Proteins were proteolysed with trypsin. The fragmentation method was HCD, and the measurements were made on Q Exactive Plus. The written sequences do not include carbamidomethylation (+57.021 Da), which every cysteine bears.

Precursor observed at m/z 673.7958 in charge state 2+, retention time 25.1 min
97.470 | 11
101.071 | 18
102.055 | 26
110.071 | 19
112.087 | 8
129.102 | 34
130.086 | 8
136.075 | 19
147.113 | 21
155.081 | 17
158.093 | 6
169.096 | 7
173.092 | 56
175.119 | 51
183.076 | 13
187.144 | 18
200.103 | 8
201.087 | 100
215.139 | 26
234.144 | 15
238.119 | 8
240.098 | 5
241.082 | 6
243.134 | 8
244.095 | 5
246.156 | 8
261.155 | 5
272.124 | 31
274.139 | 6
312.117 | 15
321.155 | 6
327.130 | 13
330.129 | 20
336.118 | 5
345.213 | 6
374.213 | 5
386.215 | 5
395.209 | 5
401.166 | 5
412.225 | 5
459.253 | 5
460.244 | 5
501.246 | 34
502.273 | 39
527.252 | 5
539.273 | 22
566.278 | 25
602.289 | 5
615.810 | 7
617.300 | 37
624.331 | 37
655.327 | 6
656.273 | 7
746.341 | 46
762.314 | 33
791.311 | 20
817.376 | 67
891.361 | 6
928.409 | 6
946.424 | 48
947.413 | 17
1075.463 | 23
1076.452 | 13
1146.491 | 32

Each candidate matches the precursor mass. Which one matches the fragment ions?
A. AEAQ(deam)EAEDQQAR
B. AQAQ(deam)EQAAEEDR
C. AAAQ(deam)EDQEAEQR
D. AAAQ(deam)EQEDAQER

A: AEAQ(deam)EAEDQQAR.

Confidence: secure
Matched peaks: 201.087 is b2 | 817.376 is y7 | 173.092 is a2 | 175.119 is y1 | 946.424 is y8 | 746.341 is y6 | 502.273 is y4 | 617.300 is y5 | 1146.491 is y10 | 272.124 is b3 | 102.055 is Imm-E | 1075.463 is y9 | 330.129 is internal EAQ(deam) | 101.071 is Imm-Q | 312.117 is internal EAQ(deam)-H2O | 183.076 is b2-H2O | 200.103 is internal QA | 246.156 is y2 | 112.087 is Imm-R-NH3 | 928.409 is y8-H2O | 158.093 is y1-NH3 | 401.166 is b4 | 244.095 is internal DQ | 374.213 is y3